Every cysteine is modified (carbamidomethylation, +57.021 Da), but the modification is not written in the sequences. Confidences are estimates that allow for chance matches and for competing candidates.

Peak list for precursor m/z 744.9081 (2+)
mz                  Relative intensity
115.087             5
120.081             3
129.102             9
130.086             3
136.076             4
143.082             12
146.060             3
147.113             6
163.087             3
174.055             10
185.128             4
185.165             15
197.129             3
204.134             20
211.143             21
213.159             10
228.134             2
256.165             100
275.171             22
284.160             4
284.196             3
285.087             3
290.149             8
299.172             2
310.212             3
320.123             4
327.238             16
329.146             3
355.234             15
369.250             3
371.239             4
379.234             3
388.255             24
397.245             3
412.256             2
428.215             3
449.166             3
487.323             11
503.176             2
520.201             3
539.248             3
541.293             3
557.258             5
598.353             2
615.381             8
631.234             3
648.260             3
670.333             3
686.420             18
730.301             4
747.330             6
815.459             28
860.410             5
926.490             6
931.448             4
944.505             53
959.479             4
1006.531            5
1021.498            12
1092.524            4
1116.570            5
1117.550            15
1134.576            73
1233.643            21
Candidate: AALVW(+3.99)EEAQVLAGK
Estimated probability: 90%
Modifications: oxidation to kynurenine on W5
Monoisotopic mass: 1487.7984 Da
Explained intensity: 80%
Bonds covered: 12 of 13
Taxon: Sordaria macrospora
Measured neutral mass: 1487.802 Da
Residues the ladder does not order: none
Labelled peaks: a2 = 115.087, y1-H2O = 129.102, y1-NH3 = 130.086, b2 = 143.082, y1 = 147.113, int. AL = 185.128, int. LV-CO = 185.165, y2 = 204.134, int. LV = 213.159, int. QV = 228.134, b3 = 256.165, y3 = 275.171, int. ALV = 284.196, int. VW(+3.99) = 290.149, int. AQV = 299.172, int. W(+3.99)E = 320.123, a4 = 327.238, int. EAQ = 329.146, b4 = 355.234, y4 = 388.255, int. AQVL = 412.256, int. EAQV = 428.215, int. W(+3.99)EE = 449.166, y5 = 487.323, int. W(+3.99)EEA = 520.201, y6-NH3 = 598.353, y6 = 615.381, y7 = 686.420, y8 = 815.459, y9-H2O = 926.490, y9 = 944.505, y10-H2O = 1116.570, y10-NH3 = 1117.550, y10 = 1134.576, y11 = 1233.643

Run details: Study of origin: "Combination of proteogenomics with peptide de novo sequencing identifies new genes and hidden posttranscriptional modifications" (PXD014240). The sample analysed here came from Sordaria macrospora. Sample conditions: strain: R19027 (wild type); genotype: wild type; genome: PRJNA391581; material: mycelium; time: 7 days; medium: BMM liquid medium; method: trypsin digestion, pH 8. Digestion of the proteins employed trypsin.